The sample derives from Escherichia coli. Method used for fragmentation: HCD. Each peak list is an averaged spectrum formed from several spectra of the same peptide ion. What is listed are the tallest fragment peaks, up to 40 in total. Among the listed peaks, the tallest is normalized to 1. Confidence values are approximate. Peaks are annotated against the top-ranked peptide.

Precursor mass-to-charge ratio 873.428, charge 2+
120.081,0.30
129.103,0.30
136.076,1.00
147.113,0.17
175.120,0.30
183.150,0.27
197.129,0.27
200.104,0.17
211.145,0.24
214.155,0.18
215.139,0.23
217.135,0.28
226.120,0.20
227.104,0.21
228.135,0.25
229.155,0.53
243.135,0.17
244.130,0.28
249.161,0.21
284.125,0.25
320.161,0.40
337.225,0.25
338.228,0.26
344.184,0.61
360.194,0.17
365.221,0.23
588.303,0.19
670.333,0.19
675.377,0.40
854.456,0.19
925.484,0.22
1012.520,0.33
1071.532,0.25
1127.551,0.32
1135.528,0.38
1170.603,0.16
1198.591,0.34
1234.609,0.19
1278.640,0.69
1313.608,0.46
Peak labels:
- 175.120: y1 +R
- 670.333: y5
- 854.456: y7 +AI
- 925.484: y8 +A
- 1012.520: y9 +S
- 1127.551: y10 +D
- 1198.591: y11 +A
- 1313.608: y12 +D
- 320.161: b3 +GVY
- 129.103: a2
- 120.081: Imm-F
- 136.076: Imm-Y
Peptide matches:
* GVYLDADSAAINFYAR: 0.99
Modifications: none
Matched intensity: 36%
Cleavages seen: 9 of 15
Order not shown by the fragments: G1-Y3, A10-I11, N12-A15